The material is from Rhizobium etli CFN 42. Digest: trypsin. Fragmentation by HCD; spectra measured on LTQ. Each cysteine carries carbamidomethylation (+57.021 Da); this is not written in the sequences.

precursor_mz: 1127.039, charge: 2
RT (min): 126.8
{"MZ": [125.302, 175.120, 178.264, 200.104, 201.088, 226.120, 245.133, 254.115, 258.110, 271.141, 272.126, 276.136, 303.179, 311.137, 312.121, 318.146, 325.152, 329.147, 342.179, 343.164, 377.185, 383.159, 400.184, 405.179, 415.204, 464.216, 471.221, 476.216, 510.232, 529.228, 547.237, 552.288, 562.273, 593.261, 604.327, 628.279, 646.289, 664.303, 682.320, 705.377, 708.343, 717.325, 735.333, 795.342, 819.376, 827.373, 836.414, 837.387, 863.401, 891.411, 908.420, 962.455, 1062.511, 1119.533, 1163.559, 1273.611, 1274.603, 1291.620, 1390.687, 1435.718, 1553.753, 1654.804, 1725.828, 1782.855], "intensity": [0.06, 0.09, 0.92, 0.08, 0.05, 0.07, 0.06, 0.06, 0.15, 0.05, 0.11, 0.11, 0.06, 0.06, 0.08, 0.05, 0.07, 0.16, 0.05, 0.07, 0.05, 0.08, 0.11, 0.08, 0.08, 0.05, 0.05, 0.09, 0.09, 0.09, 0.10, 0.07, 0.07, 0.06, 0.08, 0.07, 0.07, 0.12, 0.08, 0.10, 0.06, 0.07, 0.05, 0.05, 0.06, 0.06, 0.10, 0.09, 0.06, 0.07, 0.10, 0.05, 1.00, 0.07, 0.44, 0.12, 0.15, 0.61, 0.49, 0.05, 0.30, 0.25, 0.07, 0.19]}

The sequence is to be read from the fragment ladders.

For the precursor at m/z 1127.039 in charge state 2+, the neutral mass is 2252.063 Da.

Start at 19.018 (water plus a proton) and follow the y series from the C-terminus:
y1 175.120: +156.102 = R
y2 303.179: +128.059 = Q
y? 604.327: +301.148 = a gap, not read here
y? 705.377: +101.050 = T
y? 836.414: +131.037 = M
y? 1062.511: +226.097 = a mass that would fit E + P
y? 1163.559: +101.048 = T
y? 1291.620: +128.061 = Q
y? 1390.687: +99.067 = V
y? 1553.753: +163.066 = Y
y? 1654.804: +101.051 = T
y? 1725.828: +71.024 = A
y? 1782.855: +57.027 = G
What remains between the final y ion and the whole peptide (MH+)? 470.22 = a gap, not read here

The b series goes from the N-terminus, and its starting value is a proton (1.007):
b2 201.088: +200.081 = a mass that would fit A + E
b3 272.126: +71.038 = A
b4 343.164: +71.038 = A
b5 471.221: +128.057 = Q
b? 863.401: +392.180 = a gap, not read here
b? 962.455: +99.054 = V

Partial sequence: (200.081 Da)AAQGATYVQT(226.097 Da)MT(301.148 Da)QR.

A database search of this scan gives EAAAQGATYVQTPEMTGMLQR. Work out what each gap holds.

EA accounts for the 200.081 gap (calc. 200.080).
PE accounts for the 226.097 gap (calc. 226.095).
GML accounts for the 301.148 gap (calc. 301.146).
Calculated mass 2252.057 Da; observed 2252.063 Da.

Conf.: 0.99
Fragment ions:
ion	m/z
y1	175.120
y2	303.179
y5	604.327
y6	705.377
y7	836.414
y9	1062.511
y10	1163.559
y11	1291.620
y12	1390.687
y13	1553.753
y14	1654.804
y15	1725.828
y16	1782.855
b2	201.088
b3	272.126
b4	343.164
b5	471.221
b9	863.401
b10	962.455
y11-H2O	1273.611
y11-NH3	1274.603
b3-H2O	254.115
b4-H2O	325.152
b6-H2O	510.232
b8-H2O	682.320
int. AQ	200.104
int. ML	245.133
int. AAQ	271.141
int. AAAQ	342.179